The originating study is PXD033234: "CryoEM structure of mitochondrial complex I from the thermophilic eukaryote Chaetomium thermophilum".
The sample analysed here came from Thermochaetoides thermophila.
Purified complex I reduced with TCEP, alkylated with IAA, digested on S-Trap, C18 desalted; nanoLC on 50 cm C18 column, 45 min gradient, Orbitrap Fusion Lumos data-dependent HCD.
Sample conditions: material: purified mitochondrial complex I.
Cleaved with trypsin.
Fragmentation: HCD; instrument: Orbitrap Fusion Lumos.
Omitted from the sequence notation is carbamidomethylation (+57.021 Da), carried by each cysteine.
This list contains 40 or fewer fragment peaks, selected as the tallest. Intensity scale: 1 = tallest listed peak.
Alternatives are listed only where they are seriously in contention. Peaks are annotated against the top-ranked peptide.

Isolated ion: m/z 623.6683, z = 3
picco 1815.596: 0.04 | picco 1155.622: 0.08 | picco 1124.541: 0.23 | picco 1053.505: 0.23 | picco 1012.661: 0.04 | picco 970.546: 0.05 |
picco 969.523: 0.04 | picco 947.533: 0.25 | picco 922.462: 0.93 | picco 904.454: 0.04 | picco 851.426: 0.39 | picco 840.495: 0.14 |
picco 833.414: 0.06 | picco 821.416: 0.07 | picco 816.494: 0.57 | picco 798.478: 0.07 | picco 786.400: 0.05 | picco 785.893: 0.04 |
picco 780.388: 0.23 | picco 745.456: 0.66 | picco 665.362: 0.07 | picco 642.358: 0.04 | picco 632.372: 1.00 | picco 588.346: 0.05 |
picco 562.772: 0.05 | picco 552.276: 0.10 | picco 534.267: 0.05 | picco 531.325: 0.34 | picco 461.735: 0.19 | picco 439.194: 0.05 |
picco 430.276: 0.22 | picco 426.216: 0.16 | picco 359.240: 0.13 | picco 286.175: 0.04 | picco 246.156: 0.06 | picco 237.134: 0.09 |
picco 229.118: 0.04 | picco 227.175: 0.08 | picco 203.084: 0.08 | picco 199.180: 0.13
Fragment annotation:
- y2, 246.156
- y3, 359.240
- y4, 430.276
- y5, 531.325
- y6, 632.372
- y7, 745.456
- y8, 816.494
- y9, 947.533
- b2, 237.134
- b4, 439.194
- b5, 552.276
- b6, 665.362
- b7, 780.388
- b8, 851.426
- b8++, 426.216
- b9, 922.462
- b9++, 461.735
- b10, 1053.505
- b11, 1124.541
- b11++, 562.772
- y8-H2O, 798.478
- b5-H2O, 534.267
- b8-H2O, 833.414
- b9-H2O, 904.454
- internal IL-CO, 199.180
- internal AM, 203.084
- internal IL, 227.175
- internal LD, 229.118
- internal AIT, 286.175
Peptide: VHDSILDAAMAITTAIAR [99%]
PTMs: none | Calculated monoisotopic mass: 1867.9826 Da | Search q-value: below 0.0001 | Protein: Uncharacterized protein (CTHT_0011900, G0S106) | Location: 856-873 | Species: Chaetomium thermophilum | Order not shown by the fragments: V1-H2, D3-S4, A17-R18